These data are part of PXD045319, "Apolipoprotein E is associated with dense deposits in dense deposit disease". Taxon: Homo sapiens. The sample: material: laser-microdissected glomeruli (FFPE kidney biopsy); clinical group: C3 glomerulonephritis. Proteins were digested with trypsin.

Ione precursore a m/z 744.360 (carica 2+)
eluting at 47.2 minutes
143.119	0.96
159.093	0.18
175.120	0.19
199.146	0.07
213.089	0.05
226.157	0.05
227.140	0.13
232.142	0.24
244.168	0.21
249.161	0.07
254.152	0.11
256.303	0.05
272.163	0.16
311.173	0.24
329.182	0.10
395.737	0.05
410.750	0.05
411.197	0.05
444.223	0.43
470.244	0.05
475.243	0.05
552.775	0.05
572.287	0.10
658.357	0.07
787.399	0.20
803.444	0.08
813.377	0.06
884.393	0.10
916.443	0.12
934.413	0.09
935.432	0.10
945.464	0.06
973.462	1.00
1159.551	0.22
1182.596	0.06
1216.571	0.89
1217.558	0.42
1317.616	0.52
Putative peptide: (+57.02)-ITGWGEETLPDGR
Match confidence: 0.75
Runners-up: other, probability 0.25
Precursor neutral mass: 1486.705 Da
Ions assigned:
143.119 a1
159.093 Imm-W
175.120 y1
213.089 internal PD
232.142 y2
244.168 a2
254.152 b2-H2O
272.163 b2
311.173 b3-H2O
329.182 b3
444.223 y4
572.287 b5
658.357 y6
787.399 y7
916.443 y8
973.462 y9
1159.551 y10
1216.571 y11
1317.616 y12